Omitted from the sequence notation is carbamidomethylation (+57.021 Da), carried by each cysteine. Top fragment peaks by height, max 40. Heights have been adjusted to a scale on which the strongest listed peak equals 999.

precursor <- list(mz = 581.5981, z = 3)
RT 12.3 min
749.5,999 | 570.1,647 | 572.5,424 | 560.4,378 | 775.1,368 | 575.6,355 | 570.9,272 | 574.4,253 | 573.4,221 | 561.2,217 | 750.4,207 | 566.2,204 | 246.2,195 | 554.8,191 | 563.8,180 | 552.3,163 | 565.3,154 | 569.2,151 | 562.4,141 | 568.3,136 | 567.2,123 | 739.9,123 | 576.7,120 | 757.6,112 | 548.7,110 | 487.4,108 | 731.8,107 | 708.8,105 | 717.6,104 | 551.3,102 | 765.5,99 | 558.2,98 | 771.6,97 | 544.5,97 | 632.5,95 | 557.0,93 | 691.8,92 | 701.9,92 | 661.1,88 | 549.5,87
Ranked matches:
1. GHAM[Oxidation]VEEGHFAAEDVK (probable)
Calculated monoisotopic mass: 1741.7730 Da
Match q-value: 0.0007
Taxon: Equus caballus
Stretches of unproven order: G1-H2, A3-E7, G8-E13, V15-K16
Fragment ions: 246.2 is y_2; 487.4 is y_9^2; 775.1 is y_14^2; 691.8 is b_13^2; 749.5 is b_14^2; 575.6 is precursor-H2O^3

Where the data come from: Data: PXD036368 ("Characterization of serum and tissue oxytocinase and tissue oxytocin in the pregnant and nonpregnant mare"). The sample was obtained from Equus caballus. Digestion protease: trypsin. Acquired on Orbitrap Fusion. Fragment tolerance: 0.5 m/z.